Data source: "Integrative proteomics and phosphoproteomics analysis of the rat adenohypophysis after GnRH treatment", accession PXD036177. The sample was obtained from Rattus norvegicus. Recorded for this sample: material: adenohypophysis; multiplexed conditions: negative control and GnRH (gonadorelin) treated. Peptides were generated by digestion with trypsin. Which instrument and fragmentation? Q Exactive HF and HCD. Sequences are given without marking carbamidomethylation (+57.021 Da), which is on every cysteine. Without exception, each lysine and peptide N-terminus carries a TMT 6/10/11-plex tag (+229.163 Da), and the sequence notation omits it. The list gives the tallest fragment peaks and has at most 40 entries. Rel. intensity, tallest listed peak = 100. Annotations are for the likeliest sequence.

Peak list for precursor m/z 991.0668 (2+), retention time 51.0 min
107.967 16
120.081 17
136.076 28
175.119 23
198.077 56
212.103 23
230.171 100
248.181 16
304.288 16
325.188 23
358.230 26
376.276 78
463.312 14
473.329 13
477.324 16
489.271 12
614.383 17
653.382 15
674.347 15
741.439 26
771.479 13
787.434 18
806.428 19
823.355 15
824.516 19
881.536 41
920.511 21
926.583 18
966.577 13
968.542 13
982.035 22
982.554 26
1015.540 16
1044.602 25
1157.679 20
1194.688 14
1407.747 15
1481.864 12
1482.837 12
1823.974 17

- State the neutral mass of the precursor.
  The calculation (m/z − 1.00728) × 2 returns 1980.119 Da.

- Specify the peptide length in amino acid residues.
  13 amino acid residues.

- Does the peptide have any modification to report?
  The answer is no.

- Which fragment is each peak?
  136.076 imm(Y)
230.171 cleaved tag
358.230 b1
376.276 y1
489.271 b2
653.382 y3
674.347 b4
787.434 b5
966.577 y6
982.554 p-NH3²⁺
1015.540 b7
1194.688 y8

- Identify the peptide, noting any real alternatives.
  {"QMNAIIDTVINYK": "confident, 99%"}

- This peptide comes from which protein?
  SWI/SNF-related matrix-associated actin-dependent regulator of chromatin a2 (Smarca2, Q6DUH4), residues 1393 to 1405; the same sequence is also encoded elsewhere (other genes: 1).

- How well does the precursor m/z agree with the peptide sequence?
  Taking 991.0633 as the calculated m/z, the error equals +3.6 ppm.

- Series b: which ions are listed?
  b1, b2, b4, b5 and b7.